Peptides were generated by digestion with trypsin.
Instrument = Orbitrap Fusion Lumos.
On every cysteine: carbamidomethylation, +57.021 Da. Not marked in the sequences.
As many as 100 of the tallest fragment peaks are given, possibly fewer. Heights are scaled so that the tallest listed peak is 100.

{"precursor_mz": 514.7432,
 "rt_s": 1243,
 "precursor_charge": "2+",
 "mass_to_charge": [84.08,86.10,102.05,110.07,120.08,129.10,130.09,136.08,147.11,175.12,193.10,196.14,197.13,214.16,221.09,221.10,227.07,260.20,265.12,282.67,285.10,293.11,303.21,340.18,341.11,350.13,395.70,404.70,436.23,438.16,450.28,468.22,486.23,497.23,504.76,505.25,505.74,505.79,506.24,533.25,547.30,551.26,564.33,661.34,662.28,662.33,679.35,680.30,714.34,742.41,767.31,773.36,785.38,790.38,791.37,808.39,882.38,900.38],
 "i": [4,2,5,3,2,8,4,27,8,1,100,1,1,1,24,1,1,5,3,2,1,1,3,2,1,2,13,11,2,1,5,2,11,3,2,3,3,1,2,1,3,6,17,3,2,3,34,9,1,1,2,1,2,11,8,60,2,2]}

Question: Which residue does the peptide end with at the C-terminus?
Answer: Lysine, written K.

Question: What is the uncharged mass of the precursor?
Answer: Applying (m/z − 1.00728) × 2 yields 1027.472 Da.

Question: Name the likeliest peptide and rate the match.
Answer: GYEDNFRK (prob. 99%)

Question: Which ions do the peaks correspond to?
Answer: 147.11 y1; 303.21 y2; 450.28 y3; 564.33 y4; 282.67 y4²⁺; 679.35 y5; 340.18 y5²⁺; 808.39 y6; 404.70 y6²⁺; 486.23 y7²⁺; 221.09 b2; 350.13 b3; 882.38 b7; 129.10 y1-H2O; 130.09 y1-NH3; 547.30 y4-NH3; 661.34 y5-H2O; 662.33 y5-NH3; 790.38 y6-H2O; 791.37 y6-NH3; 395.70 y6-H2O²⁺; 193.10 a2; 506.24 precursor-NH3²⁺; 265.12 int YE-CO; 293.11 int YE; 533.25 int DNFR; 84.08 imm(K-NH3); 102.05 imm(E); 120.08 imm(F); 136.08 imm(Y)

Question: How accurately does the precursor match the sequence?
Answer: m/z (calc) = 514.7434; error = -0.4 ppm.